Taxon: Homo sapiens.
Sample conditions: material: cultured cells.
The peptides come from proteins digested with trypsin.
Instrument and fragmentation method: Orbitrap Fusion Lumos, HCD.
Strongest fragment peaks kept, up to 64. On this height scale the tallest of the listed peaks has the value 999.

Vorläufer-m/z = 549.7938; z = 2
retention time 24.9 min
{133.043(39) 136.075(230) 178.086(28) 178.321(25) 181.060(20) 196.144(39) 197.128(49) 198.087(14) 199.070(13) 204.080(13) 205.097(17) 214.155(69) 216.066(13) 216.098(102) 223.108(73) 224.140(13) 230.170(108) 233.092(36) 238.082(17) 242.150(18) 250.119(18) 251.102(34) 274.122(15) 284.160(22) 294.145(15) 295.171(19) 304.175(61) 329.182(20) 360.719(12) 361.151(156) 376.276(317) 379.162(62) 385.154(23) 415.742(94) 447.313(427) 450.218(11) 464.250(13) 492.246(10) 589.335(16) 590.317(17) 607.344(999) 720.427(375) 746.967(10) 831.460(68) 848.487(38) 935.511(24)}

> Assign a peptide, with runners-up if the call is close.
1) YSQIC[Carbamidomethyl]AK[TMT6plex] (prob. 99%)

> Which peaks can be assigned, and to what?
y3 (607.344), y2 (447.313), y4 (720.427), y1 (376.276), imm(Y) (136.075), b3-H2O (361.151), cleaved tag (230.170), internal SQ (216.098), a2 (223.108), internal QI-CO (214.155), y5-NH3 (831.460), b3 (379.162), imm(C(cam)) (133.043), y5 (848.487), b2-H2O (233.092), b2 (251.102), y6 (935.511), internal SQI (329.182), internal QI (242.150), y3-NH3 (590.317), y3-H2O (589.335), internal IC[Carbamidomethyl] (274.122), internal SQ-H2O (198.087), a4 (464.250), y4 2+ (360.719), b4 (492.246)

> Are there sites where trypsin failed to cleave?
None present.